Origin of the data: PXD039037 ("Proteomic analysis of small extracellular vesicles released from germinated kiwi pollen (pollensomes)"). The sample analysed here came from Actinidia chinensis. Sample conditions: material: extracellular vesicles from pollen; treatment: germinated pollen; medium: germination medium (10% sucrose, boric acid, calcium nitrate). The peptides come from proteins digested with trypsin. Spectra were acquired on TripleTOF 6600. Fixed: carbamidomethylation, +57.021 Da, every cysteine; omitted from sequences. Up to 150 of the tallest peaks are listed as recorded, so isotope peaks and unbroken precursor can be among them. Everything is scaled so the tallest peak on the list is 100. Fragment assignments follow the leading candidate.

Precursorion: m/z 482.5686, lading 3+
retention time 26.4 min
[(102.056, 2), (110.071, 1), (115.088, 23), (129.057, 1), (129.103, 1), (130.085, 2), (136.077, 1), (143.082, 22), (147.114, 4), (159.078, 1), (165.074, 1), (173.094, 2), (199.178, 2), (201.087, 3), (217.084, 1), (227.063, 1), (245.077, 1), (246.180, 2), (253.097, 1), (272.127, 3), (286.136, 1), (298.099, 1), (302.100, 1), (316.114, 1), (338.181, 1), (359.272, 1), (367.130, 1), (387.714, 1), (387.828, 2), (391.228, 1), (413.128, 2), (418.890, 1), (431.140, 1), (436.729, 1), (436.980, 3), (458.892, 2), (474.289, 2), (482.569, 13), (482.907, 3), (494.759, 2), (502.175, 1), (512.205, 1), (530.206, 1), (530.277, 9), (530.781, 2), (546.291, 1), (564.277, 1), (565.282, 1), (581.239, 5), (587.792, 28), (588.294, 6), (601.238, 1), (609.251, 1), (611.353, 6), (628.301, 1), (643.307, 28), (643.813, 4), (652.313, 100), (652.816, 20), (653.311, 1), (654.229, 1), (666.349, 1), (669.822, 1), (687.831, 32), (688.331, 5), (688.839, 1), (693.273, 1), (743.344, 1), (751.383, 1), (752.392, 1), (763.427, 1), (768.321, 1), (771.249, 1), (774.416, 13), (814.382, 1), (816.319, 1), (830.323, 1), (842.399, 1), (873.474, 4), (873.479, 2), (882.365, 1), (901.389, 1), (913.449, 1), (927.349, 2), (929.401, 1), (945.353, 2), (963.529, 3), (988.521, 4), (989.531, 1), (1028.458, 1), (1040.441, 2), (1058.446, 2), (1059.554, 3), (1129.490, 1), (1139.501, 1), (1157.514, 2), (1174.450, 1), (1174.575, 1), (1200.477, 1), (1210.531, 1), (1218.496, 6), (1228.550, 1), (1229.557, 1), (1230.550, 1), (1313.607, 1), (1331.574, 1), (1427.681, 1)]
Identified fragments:
- y1, 147.11
- y2, 246.18
- y3, 359.27
- y4, 474.29
- y5, 611.35
- y6, 774.42
- y6^2, 387.71
- y7, 873.48
- y8, 988.52
- y8^2, 494.76
- y9, 1059.55
- y9^2, 530.28
- y10, 1174.58
- y10^2, 587.79
- y11^2, 652.31
- y12^2, 687.83
- y12^3, 458.89
- b2, 143.08
- b3, 272.13
- y1-H2O, 129.10
- y1-NH3, 130.09
- y11-H2O^2, 643.31
- a2, 115.09
- parent^3, 482.57
- int AE-CO, 173.09
- int AE, 201.09
- int ED-CO, 217.08
- int ED, 245.08
- int DAD, 302.10
- int AED, 316.11
- int EDAD, 431.14
- imm(E), 102.06
- imm(H), 110.07
- imm(Y), 136.08
- parent^3 13C, 482.91
- y9^2 13C, 530.78
- y10^2 13C, 588.29
- y11-H2O^2 13C, 643.81
- y11^2 13C, 652.82
- y12^2 13C, 688.33
- y12^2 13C2, 688.84
- y8 13C, 989.53
Assignment: AAEDADVYHDLVK - confident
Modified residues: none; Explained intensity: 83%; Cleavages seen: 12 of 12; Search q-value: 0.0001; Order taken from the database: none